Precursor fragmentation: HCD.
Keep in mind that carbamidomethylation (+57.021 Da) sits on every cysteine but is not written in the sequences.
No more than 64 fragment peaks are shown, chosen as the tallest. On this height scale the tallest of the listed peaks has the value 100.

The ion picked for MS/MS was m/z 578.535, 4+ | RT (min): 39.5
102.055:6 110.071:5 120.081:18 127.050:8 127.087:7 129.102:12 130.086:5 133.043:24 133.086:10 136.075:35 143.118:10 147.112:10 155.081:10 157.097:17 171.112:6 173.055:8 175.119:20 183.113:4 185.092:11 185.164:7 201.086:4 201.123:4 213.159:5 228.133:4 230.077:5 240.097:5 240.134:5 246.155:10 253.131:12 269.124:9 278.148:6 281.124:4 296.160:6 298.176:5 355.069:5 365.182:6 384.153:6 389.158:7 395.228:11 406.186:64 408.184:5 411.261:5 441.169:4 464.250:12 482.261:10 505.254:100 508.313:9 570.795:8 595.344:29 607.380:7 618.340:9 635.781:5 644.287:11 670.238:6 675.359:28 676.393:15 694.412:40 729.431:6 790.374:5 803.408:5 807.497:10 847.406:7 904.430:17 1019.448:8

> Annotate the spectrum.
175.119 y1; 246.155 y2; 406.186 y3; 505.254 y4; 253.131 y4^2+; 618.340 y5; 675.359 y6; 847.406 y8; 904.430 y9; 1019.448 y10; 644.287 y13^2+; 185.092 b2; 482.261 b5; 595.344 b6; 694.412 b7; 807.497 b8; 389.158 y3-NH3; 635.781 y13-NH3^2+; 365.182 b4-H2O; 464.250 b5-H2O; 157.097 a2; 127.087 internal-GP-CO; 143.118 internal-GL-CO; 155.081 internal-GP; 171.112 internal-GL; 173.055 internal-N[Deamidated]G; 183.113 internal-TV-H2O; 185.164 internal-VL-CO; 201.123 internal-TV; 213.159 internal-VL; 230.077 internal-NN[Deamidated]; 269.124 internal-PGN; 278.148 internal-PPT-H2O; 296.160 internal-PPT; 298.176 internal-PTV; 384.153 internal-PGNN[Deamidated]; 395.228 internal-PPTV; 411.261 internal-PTVL; 441.169 internal-PGNN[Deamidated]G; 508.313 internal-PPTVL; 607.380 internal-PPTVLV; 133.043 imm(C(cam))

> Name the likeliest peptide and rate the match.
* SPPTVLVICGPGNN[Deamidated]GGDGLVCAR	90%
* SPPTVLVICGPGN[Deamidated]NGGDGLVCAR	5%

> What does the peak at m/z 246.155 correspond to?
The peak at m/z 246.155 belongs to y2, i.e. the last 2 residues (AR), charge 1+.

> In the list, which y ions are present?
y1, y2, y3, y4, y5, y6, y8, y9, y10 and y13.